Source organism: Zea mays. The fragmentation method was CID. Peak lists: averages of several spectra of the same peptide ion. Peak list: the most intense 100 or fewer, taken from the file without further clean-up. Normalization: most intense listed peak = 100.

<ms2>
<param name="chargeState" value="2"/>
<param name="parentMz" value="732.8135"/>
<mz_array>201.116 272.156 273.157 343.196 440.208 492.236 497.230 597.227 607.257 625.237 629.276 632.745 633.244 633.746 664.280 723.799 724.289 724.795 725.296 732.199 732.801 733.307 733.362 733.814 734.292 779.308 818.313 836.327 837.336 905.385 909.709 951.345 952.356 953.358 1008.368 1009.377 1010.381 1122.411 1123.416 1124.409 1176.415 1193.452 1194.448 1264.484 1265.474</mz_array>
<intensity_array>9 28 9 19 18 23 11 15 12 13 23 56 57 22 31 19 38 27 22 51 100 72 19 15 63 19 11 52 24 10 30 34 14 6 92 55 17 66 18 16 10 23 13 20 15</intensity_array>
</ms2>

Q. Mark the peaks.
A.
| m/z | ion |
|---|---|
| 201.116 | b2 |
| 272.156 | b3 |
| 273.157 | b3 M+1 |
| 343.196 | b4 |
| 440.208 | b5-NH3 |
| 492.236 | y4 |
| 497.230 | b6-NH3 |
| 597.227 | y12++ |
| 607.257 | y5 |
| 629.276 | b7 |
| 632.745 | y13++ |
| 633.244 | y13++ M+1 |
| 633.746 | y13++ M+2 |
| 664.280 | y6 |
| 723.799 | prec-H2O++ |
| 724.289 | prec-NH3++ |
| 724.795 | prec-NH3++ M+1 |
| 725.296 | prec-NH3++ M+2 |
| 732.801 | prec++ |
| 733.307 | prec++ M+1 |
| 733.814 | prec++ M+2 |
| 779.308 | y7 |
| 818.313 | y8-H2O |
| 836.327 | y8 |
| 837.336 | y8 M+1 |
| 951.345 | y9 |
| 952.356 | y9 M+1 |
| 953.358 | y9 M+2 |
| 1008.368 | y10 |
| 1009.377 | y10 M+1 |
| 1010.381 | y10 M+2 |
| 1122.411 | y11 |
| 1123.416 | y11 M+1 |
| 1124.409 | y11 M+2 |
| 1176.415 | y12-NH3 |
| 1193.452 | y12 |
| 1194.448 | y12 M+1 |
| 1264.484 | y13 |
| 1265.474 | y13 M+1 |

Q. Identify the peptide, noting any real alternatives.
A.
- SLAANGDGDGDSTER (99%)